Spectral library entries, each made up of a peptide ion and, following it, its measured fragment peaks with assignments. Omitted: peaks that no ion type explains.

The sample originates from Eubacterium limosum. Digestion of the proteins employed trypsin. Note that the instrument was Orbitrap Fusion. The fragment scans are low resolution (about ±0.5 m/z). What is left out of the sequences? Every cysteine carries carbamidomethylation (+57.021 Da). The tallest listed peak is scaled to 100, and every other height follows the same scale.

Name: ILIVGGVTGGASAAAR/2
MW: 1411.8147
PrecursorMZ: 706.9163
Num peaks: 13
227.25 15 b2
388.30 20 y4
537.49 24 y13^2
603.33 18 y7
652.51 53 b7
660.41 100 y8
661.45 14 y8+i
697.64 83 parent-H2O^2
753.49 14 b8
761.44 65 y9
938.57 75 b11
974.53 96 y12
975.59 62 y12+i
P(correct): 99%

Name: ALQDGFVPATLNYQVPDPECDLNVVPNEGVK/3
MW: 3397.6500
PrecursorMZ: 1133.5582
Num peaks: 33
632.33 3 b6
643.41 27 y6
644.51 6 y6+i
714.39 2 b7-NH3
731.49 18 b7
732.39 7 b7+i
742.51 20 y7
743.53 6 y7+i
809.69 2 b15^2
891.47 26 y16^2
899.48 4 b9
941.28 20 y17^2
1000.50 2 b10
1005.18 6 y18^2
1113.76 2 b11
1200.30 4 y21^2
1227.60 3 b12
1250.85 6 y22^2
1329.43 45 b24^2
1334.95 100 y24^2
1378.98 22 b25^2
1384.56 13 y25^2
1486.49 2 y27^2
1518.77 6 b14
1519.85 5 b14+i
1617.90 19 b15
1618.88 18 b15+i
1627.02 3 b30^2
1781.99 4 y16
1782.86 3 y16+i
1830.12 3 b17
1926.91 3 b18
1927.99 2 b18+i
P(correct): 99%

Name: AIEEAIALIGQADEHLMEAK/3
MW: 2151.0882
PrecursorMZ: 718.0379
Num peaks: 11
514.14 2 b5
614.79 14 y11^2
627.42 2 b6
694.36 9 y19^3
820.13 15 y15^2
855.70 15 y16^2
920.16 17 y17^2
924.47 7 b9
925.46 3 b9+i
981.45 5 b10
984.63 100 y18^2
P(correct): 99%

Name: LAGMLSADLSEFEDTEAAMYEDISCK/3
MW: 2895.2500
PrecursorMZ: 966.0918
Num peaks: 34
307.16 8 y2
394.18 47 y3
507.26 12 y4
622.20 30 y5
644.32 14 b7
751.30 41 y6
791.14 10 b15^2
855.56 15 b16^2
872.30 16 b9
890.73 48 b17^2
914.46 66 y7
915.46 15 y7+i
917.56 20 b18-H2O^2
926.61 100 b18^2
931.49 14 a10
941.46 9 b10-H2O
992.02 52 b19^2
1045.38 45 y8
1046.39 31 y8+i
1070.47 12 b11-H2O
1073.52 31 b20^2
1088.37 13 b11
1089.51 10 b11+i
1116.44 19 y9
1117.47 9 y9+i
1138.41 16 b21^2
1195.75 13 b22^2
1206.27 10 y21^2
1252.13 85 b23^2
1295.70 49 b24^2
1364.61 18 b13
1833.76 9 b18-H2O
1851.70 13 b18
1982.85 8 b19
P(correct): 99%

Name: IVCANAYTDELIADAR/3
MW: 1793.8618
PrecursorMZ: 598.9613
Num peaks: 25
246.11 8 y2
361.11 36 y3
362.14 9 y3+i
432.18 69 y4
433.08 10 y4+i
527.27 3 y5-H2O
545.29 40 y5
546.29 16 y5+i
558.31 6 b5
569.40 19 b10^2
584.01 4 y10^2
616.74 5 b11-H2O^2
625.98 49 b11^2
629.23 8 b6
658.24 9 y6
659.26 4 y6+i
682.42 100 b12^2
702.97 11 y13-H2O^2
718.00 63 b13^2
792.08 9 y14^2
810.99 8 b15^2
1137.35 12 b10
1138.47 6 b10+i
1250.60 12 b11
1251.58 9 b11+i
P(correct): 99%